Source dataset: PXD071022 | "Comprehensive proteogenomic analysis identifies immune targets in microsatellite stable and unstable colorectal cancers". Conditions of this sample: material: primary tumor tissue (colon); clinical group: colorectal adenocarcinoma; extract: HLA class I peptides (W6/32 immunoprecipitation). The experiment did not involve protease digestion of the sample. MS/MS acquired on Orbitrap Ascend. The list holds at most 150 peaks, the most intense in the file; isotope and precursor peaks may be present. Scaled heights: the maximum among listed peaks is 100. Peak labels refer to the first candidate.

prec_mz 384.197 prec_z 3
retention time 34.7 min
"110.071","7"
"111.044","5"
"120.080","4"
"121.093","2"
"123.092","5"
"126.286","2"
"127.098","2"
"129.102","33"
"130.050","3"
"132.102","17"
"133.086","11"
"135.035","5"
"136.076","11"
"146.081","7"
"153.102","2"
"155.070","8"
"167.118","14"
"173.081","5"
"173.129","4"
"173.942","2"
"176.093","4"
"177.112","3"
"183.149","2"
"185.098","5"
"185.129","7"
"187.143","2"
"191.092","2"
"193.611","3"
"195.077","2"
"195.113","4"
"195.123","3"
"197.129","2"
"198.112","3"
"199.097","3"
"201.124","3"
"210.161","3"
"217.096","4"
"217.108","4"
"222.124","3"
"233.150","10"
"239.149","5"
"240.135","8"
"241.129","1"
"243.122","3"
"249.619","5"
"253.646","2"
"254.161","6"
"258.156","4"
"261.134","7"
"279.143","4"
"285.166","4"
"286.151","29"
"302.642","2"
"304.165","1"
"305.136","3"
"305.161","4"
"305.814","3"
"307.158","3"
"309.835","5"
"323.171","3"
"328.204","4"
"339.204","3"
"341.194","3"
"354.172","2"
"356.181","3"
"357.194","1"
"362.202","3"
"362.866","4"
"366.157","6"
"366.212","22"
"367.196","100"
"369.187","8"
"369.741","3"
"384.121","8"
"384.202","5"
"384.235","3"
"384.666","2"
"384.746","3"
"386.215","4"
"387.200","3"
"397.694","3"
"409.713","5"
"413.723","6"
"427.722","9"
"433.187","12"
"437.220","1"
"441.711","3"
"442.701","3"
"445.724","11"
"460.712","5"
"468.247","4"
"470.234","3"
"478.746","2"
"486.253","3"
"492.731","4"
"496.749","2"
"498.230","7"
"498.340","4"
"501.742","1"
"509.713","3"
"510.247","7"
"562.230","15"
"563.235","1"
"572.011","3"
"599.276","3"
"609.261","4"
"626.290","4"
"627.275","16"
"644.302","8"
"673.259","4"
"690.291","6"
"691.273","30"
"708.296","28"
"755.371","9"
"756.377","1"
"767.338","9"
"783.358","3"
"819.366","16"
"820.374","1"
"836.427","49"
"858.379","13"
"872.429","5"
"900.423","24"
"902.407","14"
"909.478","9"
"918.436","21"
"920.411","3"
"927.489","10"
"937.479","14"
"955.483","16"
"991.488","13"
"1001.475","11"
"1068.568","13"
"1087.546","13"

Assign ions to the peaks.
y1 +L 132.102
y2 +T 233.150
b2 +RE 286.151
b3 +M[Oxidation] 433.187
b3 2+ 217.096
b4 +E 562.230
b5 +E 691.273
b6 +K 819.366
b7 +V 918.436
b8 2+ +T 510.247
b3-CH4SO 369.187
b4-CH4SO 498.230
b5-CH4SO 627.275
b5-H2O 673.259
b6-CH4SO 755.371
b7-H2O 900.423
b8-CH4SO 955.483
b8-H2O 1001.475
a2 258.156
p-CH4SO 3+ 362.866
internal EEKV 486.253
b4 isotope 563.235
b6-CH4SO isotope 756.377
b6 isotope 820.374

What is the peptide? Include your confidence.
REM[Oxidation]EEKVTL (almost certain, 99%)

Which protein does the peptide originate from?
Serine/threonine-protein kinase Nek9 (NEK9, Q8TD19), residues 313 to 321.

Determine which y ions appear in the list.
y1 and y2.